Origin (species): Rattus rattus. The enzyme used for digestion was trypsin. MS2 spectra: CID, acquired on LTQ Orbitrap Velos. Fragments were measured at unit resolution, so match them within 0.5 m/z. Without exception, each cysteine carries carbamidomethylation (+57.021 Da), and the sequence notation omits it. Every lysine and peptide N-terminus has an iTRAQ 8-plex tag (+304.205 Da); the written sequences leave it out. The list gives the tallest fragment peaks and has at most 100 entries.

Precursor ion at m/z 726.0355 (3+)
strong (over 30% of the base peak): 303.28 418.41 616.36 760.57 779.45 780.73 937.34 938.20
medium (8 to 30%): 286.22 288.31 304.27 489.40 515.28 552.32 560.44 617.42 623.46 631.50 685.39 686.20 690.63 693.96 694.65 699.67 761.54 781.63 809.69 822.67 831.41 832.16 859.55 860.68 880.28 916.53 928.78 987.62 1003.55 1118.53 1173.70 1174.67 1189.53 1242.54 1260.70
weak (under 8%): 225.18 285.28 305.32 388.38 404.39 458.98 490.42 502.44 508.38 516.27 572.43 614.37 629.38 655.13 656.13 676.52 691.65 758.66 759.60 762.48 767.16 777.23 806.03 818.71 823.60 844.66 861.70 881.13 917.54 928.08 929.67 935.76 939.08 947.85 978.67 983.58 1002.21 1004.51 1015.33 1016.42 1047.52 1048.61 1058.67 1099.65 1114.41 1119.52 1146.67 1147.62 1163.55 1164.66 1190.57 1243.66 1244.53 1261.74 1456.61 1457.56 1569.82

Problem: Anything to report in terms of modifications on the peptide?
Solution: Nope.

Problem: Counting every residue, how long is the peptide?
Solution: Its length is 17 residues.

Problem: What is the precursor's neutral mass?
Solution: Multiplying (m/z − 1.00728) by 3 gives a neutral mass of 2175.085 Da.

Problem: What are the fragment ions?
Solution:
| m/z | ion |
|---|---|
| 303.28 | y2 |
| 937.34 | b15 2+ |
| 779.45 | y6 |
| 780.73 | b12 2+ |
| 616.36 | y5 |
| 760.57 | b5 |
| 418.41 | b1 |
| 831.41 | b13 2+ |
| 880.28 | b14 2+ or y16 2+ |
| 690.63 | b11-H2O 2+ |
| 515.28 | y4 |
| 1173.70 | b9 |
| 822.67 | b13-H2O 2+ |
| 699.67 | b11 2+ |
| 859.55 | b6 |
| 489.40 | b2 |
| 560.44 | b3 |
| 631.50 | b4 |
| 1260.70 | b10 |
| 1003.55 | y8 |
| 916.53 | y7 |
| 761.54 | b5 isotope |
| 617.42 | y5 isotope |
| 1174.67 | b9 isotope |
| 286.22 | y2-NH3 |
| 860.68 | b6 isotope |
| 1189.53 | y10 |
| 987.62 | b7 |
| 1118.53 | y9 |
| 1004.51 | y8 isotope |
| 1261.74 | b10 isotope |
| 502.44 | y8 2+ |
| 285.28 | y2-H2O |
| 1190.57 | y10 isotope |
| 516.27 | y4 isotope |
| 1058.67 | b8 |
| 917.54 | y7 isotope |
| 490.42 | b2 isotope |
| 844.66 | y15 2+ |

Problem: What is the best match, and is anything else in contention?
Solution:
#1 IAAAEVQADSHYTPDQR (very high)